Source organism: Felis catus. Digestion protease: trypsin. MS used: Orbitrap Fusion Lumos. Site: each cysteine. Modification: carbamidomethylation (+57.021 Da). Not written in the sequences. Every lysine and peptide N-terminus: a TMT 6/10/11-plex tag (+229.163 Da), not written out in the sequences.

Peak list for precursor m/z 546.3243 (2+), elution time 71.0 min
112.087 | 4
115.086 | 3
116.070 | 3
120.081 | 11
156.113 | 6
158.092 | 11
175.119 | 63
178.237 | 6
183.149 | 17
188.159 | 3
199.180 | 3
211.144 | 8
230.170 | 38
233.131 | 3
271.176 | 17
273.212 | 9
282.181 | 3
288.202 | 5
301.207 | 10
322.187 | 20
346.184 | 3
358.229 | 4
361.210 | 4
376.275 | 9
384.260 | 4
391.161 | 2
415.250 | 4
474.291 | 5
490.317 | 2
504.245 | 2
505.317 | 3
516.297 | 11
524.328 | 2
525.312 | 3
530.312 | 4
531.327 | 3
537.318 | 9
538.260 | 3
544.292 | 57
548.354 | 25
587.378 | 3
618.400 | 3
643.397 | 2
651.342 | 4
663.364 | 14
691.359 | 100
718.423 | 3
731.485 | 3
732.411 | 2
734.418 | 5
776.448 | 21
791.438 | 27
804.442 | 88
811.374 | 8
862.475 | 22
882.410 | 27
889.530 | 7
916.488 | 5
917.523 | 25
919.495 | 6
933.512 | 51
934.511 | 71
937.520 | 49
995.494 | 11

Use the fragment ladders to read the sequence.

Taking the precursor at m/z 546.3243 with its charge of 2+, we get a neutral mass of 1090.634 Da.

Stepping through the y ions from the C-terminus, beginning from water plus a proton (19.018):
y1 175.119: +156.101 = R
y2 288.202: +113.083 = L/I
y4 548.354: +260.152 = possibly F + L/I
y 734.418: +186.064 = possibly W, or A + D, or E + G
y 791.438: +57.020 = G
From the last y ion up to MH+: 300.20 = A with the terminal +229.16

With a proton (1.007) as the starting point, the b ladder from the N-terminus reads:
b1 301.207: +300.200 = A with the terminal +229.16
b2 358.229: +57.022 = G
b3 415.250: +57.021 = G
b4 544.292: +129.042 = E
b5 691.359: +147.067 = F
b6 804.442: +113.083 = L/I
b7 917.523: +113.081 = L/I
(MH+ - H2O) less the final b ion: 156.11 = R

Match: AGGEFLLR, calculated mass 1090.634 Da. Note that the steps do not separate L from I.

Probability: 99%
Peaks accounted for: b5 at 691.359, b6 at 804.442, y1 at 175.119, b4 at 544.292, whole tag at 230.170, y7 at 791.438, y4 at 548.354, b7 at 917.523, a6 at 776.448, y2-NH3 at 271.176, a5 at 663.364, Imm-F at 120.081, y1-NH3 at 158.092, a4 at 516.297, b1 at 301.207, a1 at 273.212, parent-H2O(2+) at 537.318, a7 at 889.530, y2 at 288.202, y6 at 734.418, b3 at 415.250, Imm-R-NH3 at 112.087, b2 at 358.229, y3-NH3 at 384.260, y4-NH3 at 531.327, GGEF internal at 391.161